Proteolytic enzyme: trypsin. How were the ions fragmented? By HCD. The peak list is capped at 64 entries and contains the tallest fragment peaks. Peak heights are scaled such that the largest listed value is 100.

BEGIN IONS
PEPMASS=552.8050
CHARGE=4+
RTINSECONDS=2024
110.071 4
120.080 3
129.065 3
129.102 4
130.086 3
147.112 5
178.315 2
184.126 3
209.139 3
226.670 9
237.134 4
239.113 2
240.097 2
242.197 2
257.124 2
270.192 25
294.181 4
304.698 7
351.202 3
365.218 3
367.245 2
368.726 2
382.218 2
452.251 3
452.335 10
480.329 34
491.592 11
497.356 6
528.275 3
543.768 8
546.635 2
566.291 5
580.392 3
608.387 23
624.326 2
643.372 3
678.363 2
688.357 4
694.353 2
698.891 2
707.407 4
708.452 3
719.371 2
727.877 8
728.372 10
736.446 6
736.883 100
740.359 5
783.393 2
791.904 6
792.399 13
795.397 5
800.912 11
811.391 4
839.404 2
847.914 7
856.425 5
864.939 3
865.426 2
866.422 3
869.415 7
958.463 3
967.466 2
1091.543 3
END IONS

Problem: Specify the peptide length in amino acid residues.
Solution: Peptide length = 19 residues.

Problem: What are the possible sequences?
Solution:
- RIPIQQPQRPAQTQNTGFK 99%

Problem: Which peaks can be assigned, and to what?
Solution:
147.11  y1
294.18  y2
351.20  y3
452.25  y4
566.29  y5
694.35  y6
795.40  y7
1091.54  y10
624.33  y11++
688.36  y12++
736.88  y13++
491.59  y13+++
800.91  y14++
864.94  y15++
270.19  b2
367.25  b3
184.13  b3++
480.33  b4
608.39  b5
304.70  b5++
736.45  b6
368.73  b6++
643.37  b11++
707.41  b12++
129.10  y1-H2O
130.09  y1-NH3
727.88  y13-H2O++
728.37  y13-NH3++
791.90  y14-H2O++
792.40  y14-NH3++
856.43  y15-NH3++
698.89  b12-NH3++
242.20  a2
452.34  a4
580.39  a5
708.45  a6
257.12  internal QQ
382.22  internal PQR
678.36  internal PQRPAQ
120.08  imm F

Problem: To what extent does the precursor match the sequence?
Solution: From the calculated m/z, 552.8054, an error of -0.7 ppm follows.

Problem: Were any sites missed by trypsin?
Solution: 1 missed, following R1.

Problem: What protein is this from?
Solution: RHTO0S04e10616g1_1 (RHTO0S_04e10616g, A0A061ARQ0, Rhodotorula toruloides), residues 5 to 23; the same sequence is also encoded elsewhere (other genes: 1).